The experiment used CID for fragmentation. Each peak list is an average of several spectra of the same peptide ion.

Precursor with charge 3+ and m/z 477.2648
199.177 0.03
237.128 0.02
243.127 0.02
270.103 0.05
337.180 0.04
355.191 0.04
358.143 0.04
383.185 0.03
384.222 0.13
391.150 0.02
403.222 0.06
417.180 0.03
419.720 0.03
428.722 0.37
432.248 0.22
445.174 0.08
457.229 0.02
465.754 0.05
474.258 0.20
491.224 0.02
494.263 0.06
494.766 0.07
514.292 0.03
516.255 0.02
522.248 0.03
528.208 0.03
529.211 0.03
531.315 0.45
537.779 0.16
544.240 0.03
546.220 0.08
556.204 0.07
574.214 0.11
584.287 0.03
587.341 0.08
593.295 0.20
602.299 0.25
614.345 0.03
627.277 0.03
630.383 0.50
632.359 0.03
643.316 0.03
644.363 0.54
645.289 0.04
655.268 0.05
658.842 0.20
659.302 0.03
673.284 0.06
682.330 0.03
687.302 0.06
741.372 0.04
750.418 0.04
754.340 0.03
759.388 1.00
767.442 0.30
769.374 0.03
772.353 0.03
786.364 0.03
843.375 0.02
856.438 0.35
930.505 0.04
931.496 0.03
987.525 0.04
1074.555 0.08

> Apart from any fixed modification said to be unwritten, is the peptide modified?
None to report.

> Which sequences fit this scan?
#1 LLESGYHVVGTVR [0.99]

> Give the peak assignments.
y4 432.248, y5 531.315, y6 630.383, y7 767.442, y7++ 384.222, y8 930.505, y8++ 465.754, y9 987.525, y9++ 494.263, y10 1074.555, y10++ 537.779, y11++ 602.299, y12++ 658.842, y5-NH3 514.292, y7-NH3 750.418, y11-H2O++ 593.295, a2 199.177, internal-HV 237.128, internal-LE 243.127, internal-GYH 358.143, internal-SGYH 445.174, y9++ M+1 494.766, y8 M+1 931.496

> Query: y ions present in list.
y4, y5, y6, y7, y8, y9, y10, y11 and y12.

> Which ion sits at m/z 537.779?
For m/z 537.779, the assignment is y10++: the last 10 residues (SGYHVVGTVR), charge 2+.